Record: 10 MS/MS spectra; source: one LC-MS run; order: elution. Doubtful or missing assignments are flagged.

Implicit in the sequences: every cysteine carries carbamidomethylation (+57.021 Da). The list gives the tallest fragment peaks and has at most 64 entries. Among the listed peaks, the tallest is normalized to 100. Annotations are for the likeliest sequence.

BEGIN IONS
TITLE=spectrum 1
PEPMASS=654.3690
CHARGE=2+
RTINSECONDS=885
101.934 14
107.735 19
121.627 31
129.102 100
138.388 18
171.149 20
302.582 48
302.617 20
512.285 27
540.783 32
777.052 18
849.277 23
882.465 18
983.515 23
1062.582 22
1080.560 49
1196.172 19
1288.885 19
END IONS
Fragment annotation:
y4	512.285
y8	882.465
y9 +T	983.515
y10 +P	1080.560
y10 2+	540.783
y1-H2O	129.102
Match: KVPTALADHVEK [90%]
Matched intensity: 48% | Species: Aspergillus brasiliensis | Observed mass: 1306.723 Da

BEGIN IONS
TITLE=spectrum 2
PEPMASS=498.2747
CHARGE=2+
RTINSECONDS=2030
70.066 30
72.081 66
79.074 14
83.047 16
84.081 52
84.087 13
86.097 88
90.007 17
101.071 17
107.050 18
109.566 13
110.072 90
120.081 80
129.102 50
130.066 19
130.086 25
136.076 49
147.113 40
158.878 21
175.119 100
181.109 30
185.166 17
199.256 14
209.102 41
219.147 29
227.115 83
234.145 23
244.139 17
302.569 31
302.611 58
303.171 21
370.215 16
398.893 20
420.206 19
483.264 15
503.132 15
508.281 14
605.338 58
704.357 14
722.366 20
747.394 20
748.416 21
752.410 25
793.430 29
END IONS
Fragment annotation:
y1 +R	175.119
y4 +FSV	508.281
y5 +P	605.338
y5 2+	303.171
y6 +F	752.410
b2 +SR	244.139
b6	722.366
b2-NH3	227.115
b6-H2O	704.357
imm. P	70.066
imm. V	72.081
imm. F	120.081
Match: SRFPFSVR [98%]
Matched intensity: 36% | Species: Aspergillus brasiliensis | Observed mass: 994.535 Da

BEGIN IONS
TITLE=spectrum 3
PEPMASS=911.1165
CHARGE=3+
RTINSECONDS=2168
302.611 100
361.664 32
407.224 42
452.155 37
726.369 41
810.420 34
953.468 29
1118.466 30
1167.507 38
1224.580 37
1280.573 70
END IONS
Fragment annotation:
y3 +PYK	407.224
y10	1167.507
y11 +I	1280.573
b12	1224.580
b14 2+ +KV	726.369
Match: EGIRPVASPSDDKVIANACESQPYK [60%]
Observed mass: 2730.328 Da

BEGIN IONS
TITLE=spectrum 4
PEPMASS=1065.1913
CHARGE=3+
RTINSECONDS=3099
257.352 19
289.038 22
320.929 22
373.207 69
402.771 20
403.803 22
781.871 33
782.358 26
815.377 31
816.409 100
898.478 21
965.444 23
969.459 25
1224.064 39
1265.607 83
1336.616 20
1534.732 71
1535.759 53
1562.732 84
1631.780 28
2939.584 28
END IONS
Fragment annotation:
y3 +PEK	373.207
y9	969.459
y12 +PAQ	1265.607
y13 +A	1336.616
y15 +PT	1534.732
y16 +P	1631.780
y16 2+	816.409
b13	1562.732
b13 2+	781.871
Match: GKVNYWPNRFDANPPTAPAQGGFATYPEK [60%]
Observed mass: 3192.552 Da

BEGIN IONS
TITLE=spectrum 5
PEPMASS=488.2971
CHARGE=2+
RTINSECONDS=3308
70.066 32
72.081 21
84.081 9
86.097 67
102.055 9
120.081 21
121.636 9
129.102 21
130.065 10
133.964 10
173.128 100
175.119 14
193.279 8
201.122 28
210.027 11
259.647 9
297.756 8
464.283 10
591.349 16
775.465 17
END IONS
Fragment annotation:
y5	591.349
y7 +AL	775.465
b2 +TV	201.122
y1-H2O	129.102
b5-H2O	464.283
a2	173.128
imm. P	70.066
imm. V	72.081
imm. K-NH3	84.081
imm. L/I	86.097
imm. F	120.081
Match: TVALPTVFK [90%]
Matched intensity: 79% | Species: Aspergillus brasiliensis | Observed mass: 974.580 Da

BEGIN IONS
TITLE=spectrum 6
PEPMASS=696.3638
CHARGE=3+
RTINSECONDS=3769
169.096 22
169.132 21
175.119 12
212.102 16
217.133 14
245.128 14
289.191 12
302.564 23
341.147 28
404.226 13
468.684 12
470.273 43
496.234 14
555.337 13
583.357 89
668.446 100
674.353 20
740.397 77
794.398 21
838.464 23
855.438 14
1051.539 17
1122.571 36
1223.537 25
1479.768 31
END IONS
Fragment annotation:
y1 +R	175.119
y6	794.398
y8 +EK	1051.539
y9 +A	1122.571
y12 +PFI	1479.768
y12 2+	740.397
y14 2+ +PV	838.464
b2 +AP	169.096
int(PNE)	341.147
Match: APNEPVPFIAEKDLEVYR [90%]
Matched intensity: 38% | Species: Aspergillus brasiliensis | Observed mass: 2086.070 Da

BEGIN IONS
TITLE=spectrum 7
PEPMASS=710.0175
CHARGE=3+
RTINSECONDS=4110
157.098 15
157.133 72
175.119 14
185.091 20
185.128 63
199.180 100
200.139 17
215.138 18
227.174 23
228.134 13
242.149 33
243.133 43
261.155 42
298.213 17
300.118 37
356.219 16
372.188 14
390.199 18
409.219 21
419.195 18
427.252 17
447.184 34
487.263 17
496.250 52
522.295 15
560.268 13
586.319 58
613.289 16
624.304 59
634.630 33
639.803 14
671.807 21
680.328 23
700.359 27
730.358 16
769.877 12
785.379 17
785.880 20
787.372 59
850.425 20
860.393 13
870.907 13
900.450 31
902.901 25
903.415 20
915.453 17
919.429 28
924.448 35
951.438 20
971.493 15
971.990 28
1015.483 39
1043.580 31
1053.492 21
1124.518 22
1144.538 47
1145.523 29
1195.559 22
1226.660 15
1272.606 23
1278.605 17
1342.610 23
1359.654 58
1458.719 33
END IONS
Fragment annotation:
y3 +GGK	261.155
y4 +E	390.199
y6 +PV	586.319
y7 +N	700.359
y9 +SH	924.448
y10 +E	1053.492
y11 +A	1124.518
y12 +A	1195.559
y13 +M[Oxidation]	1342.610
y13 2+	671.807
y17 2+	902.901
y18 2+ +P	951.438
y18 3+	634.630
b2 +LI	227.174
y4-H2O	372.188
y13-CH4SO	1278.605
y13-CH4SO 2+	639.803
y17-CH4SO 2+	870.907
b8-H2O	915.453
a2	199.180
int(PSD)	300.118
int(PSDF)	447.184
int(PSDFI)	560.268
Match: LIPSDFIM[Oxidation]AAESHNPVEGGK [99%]
Matched intensity: 36% | Species: Aspergillus brasiliensis | Observed mass: 2127.031 Da
Probable co-eluting peptide: ALLELQVSKEDLYQSFSR, 3+, precursor 709.38. Ions: y1 175.119, b2 185.128, b3 298.213, y3 409.219, b4 427.252, y4 496.250, y5 624.304, y6 787.372, y7 900.450, y8 1015.483, b11 1226.660, y11 1359.654, y12 1458.719

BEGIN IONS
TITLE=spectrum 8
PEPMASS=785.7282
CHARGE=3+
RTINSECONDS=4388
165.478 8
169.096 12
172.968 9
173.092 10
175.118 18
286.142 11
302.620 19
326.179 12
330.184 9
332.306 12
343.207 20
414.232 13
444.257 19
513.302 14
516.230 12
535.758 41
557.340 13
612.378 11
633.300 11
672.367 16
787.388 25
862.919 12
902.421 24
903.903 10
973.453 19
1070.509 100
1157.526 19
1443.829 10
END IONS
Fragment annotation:
y1 +R	175.118
y3 +PA	343.207
y4 +T	444.257
y5 +I	557.340
y6 +D	672.367
y7 +D	787.388
y8 +D	902.421
y9 +A	973.453
y10 +P	1070.509
y10 2+	535.758
y11 +S	1157.526
b2 +TA	173.092
b4 +LQ	414.232
b5 +V	513.302
b6 +V	612.378
y3-NH3	326.179
int(PA)	169.096
Match: TALQVVTELGDASPADDDITPAR [99%]
Matched intensity: 76% | Species: Aspergillus brasiliensis | Observed mass: 2354.163 Da

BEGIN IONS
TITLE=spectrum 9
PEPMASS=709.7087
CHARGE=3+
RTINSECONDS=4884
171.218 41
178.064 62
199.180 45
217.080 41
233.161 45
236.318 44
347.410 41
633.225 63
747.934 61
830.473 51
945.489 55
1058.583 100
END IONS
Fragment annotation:
y7	830.473
y8 +D	945.489
y9 +I	1058.583
y13 2+	747.934
b5	633.225
Match: CQTENPLILIDEIDKIGR [60%]
Observed mass: 2126.104 Da

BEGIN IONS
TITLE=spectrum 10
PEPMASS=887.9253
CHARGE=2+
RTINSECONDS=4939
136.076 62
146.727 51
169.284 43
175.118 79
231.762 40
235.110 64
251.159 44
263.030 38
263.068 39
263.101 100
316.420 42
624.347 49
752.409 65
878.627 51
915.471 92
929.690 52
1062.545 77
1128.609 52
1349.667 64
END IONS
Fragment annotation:
y1 +R	175.118
y5	624.347
y6 +Q	752.409
y7 +Y	915.471
y8 +F	1062.545
b2 +DF	263.101
y11-CH4SO	1349.667
a2	235.110
imm. Y	136.076
Match: DFVGM[Oxidation]FFYQIAQHR [90%]
Matched intensity: 59% | Species: Aspergillus brasiliensis | Observed mass: 1773.836 Da

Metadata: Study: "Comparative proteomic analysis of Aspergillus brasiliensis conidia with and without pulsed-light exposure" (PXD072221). Organism(s): Aspergillus brasiliensis CBS 101740. Conditions of this sample: strain: CBS 101740; material: conidia; treatment: untreated control; dose: 0 J/cm2. Proteolysis: trypsin. MS used: Q Exactive HF.